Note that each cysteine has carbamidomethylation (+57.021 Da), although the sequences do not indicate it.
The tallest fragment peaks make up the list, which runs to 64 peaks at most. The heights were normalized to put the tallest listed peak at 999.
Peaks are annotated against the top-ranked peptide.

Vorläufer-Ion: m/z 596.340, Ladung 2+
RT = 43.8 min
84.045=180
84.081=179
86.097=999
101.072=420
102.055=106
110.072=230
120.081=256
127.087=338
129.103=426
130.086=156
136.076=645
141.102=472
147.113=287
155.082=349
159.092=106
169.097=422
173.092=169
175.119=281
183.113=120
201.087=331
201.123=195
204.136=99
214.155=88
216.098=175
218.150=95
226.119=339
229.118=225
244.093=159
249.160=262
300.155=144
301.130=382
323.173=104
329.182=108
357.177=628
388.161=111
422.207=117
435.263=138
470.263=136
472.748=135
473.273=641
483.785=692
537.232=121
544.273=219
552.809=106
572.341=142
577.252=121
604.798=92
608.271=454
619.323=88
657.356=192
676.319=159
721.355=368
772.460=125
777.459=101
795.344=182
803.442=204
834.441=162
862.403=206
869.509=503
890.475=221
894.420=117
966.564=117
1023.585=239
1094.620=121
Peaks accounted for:
86.10 → imm(L/I)
483.79 → y10++
473.27 → y5
869.51 → y9
141.10 → a2
129.10 → y1-H2O
169.10 → b2
226.12 → b3
147.11 → y1
1023.59 → y11
84.08 → imm(K-NH3)
130.09 → y1-NH3
572.34 → y6
435.26 → y9++
772.46 → y8
1094.62 → y12
966.56 → y10
323.17 → b4
Suggested sequence: PAGPPSIVPAGTK
Estimated confidence: secure
Molecular formula: C54H90N14O16
Matched intensity: 39%
Cleavages seen: 8 of 12
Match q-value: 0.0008
Source protein: Polymer-forming cytoskeletal protein (Esi_0033_0062, D7FXK1)
Position in protein: 65-77
Order not fixed by the main ion series: S6-I7, P9-T12

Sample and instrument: The sample analysed here came from Ectocarpus siliculosus. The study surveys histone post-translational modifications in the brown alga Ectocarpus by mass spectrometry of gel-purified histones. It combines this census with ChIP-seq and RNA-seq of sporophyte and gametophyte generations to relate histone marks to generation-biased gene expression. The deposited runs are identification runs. Conditions of this sample: strain: Ec32; material: histones from isolated nuclei; extract: acid-extracted histones, SDS-PAGE gel band, protease digest. Protein cleavage by trypsin. The peptide ions were fragmented by HCD; the mass spectrometer was Q Exactive HF-X.